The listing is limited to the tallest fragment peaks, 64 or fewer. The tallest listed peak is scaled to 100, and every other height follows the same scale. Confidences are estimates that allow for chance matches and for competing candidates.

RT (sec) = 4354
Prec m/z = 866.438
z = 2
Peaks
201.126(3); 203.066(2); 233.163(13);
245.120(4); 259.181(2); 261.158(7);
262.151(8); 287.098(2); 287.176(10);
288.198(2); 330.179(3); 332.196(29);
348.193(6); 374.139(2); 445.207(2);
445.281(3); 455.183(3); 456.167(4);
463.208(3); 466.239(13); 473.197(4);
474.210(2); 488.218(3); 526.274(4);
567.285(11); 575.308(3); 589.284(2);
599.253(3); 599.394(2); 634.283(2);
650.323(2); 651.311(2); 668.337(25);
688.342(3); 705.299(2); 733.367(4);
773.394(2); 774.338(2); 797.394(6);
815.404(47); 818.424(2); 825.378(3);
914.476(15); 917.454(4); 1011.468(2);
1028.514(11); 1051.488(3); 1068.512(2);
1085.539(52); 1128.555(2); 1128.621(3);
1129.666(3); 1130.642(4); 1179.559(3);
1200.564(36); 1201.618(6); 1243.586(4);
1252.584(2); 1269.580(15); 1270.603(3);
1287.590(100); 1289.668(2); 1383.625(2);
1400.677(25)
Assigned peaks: 203.07 is int SD, 233.16 is int IF-28, 261.16 is int IF, 262.15 is y2, 287.10 is int DGN, 330.18 is int FLS-18, 332.20 is b3, 348.19 is int FLS, 445.28 is b4, 466.24 is y4, 567.29 is y5, 650.32 is y6-18, 651.31 is y6-17, 668.34 is y6, 797.39 is y7-18, 815.40 is y7, 914.48 is y8, 1028.51 is y9, 1068.51 is y10-17, 1085.54 is y10, 1200.56 is y11, 1269.58 is y12-18, 1287.59 is y12, 1400.68 is y13
Best match: AIFLSDGNVFTTGFSR, almost certain
Modifications: none
Calculated mass: 1730.8628 Da
Bonds covered: 11 of 15

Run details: Sampled organism(s): Oncorhynchus mykiss. The sample: material: posterior intestinal mucosa; treatment: mock exposure (sterile tryptic soya broth); time: 3 days post exposure; extract: FASP tryptic digest. The protein sample was treated with trypsin for digestion. Mass spectrometer: TripleTOF 5600.